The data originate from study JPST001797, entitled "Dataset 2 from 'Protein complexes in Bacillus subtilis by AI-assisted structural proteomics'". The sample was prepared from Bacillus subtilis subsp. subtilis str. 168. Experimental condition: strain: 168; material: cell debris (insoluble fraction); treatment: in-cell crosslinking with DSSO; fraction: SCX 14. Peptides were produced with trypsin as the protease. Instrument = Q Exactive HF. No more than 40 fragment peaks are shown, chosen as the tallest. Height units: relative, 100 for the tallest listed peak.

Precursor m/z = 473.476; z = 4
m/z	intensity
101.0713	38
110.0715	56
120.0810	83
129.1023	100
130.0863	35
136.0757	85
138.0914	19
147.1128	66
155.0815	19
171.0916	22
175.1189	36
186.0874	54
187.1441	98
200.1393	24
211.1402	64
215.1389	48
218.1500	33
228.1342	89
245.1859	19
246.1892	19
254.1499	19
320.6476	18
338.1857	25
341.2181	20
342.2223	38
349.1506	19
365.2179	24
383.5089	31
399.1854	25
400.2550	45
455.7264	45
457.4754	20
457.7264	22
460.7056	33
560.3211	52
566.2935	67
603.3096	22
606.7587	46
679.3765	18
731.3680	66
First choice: M[Oxidation]EAHGIHQYEISNFAK
Confidence in the match: fairly confident, 90%
Modifications: oxidation on M1 | Chemical formula: C83H123N23O26S | Share of listed intensity explained: 46% | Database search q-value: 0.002 | Order not fixed by the main ion series: M1-Q8, Y9-E10, S12-N13
Fragment ions: 101.0713: immonium Q; 110.0715: immonium H; 120.0810: immonium F; 129.1023: y1-H2O; 130.0863: y1-NH3; 136.0757: immonium Y; 147.1128: y1; 200.1393: y2-H2O; 218.1500: y2; 349.1506: int. SNF; 365.2179: y3; 457.4754: precursor-CH4SO⁴⁺; 457.7264: precursor-CH4SO⁴⁺ M+1; 460.7056: b8²⁺; 566.2935: y5; 606.7587: b10²⁺; 679.3765: y6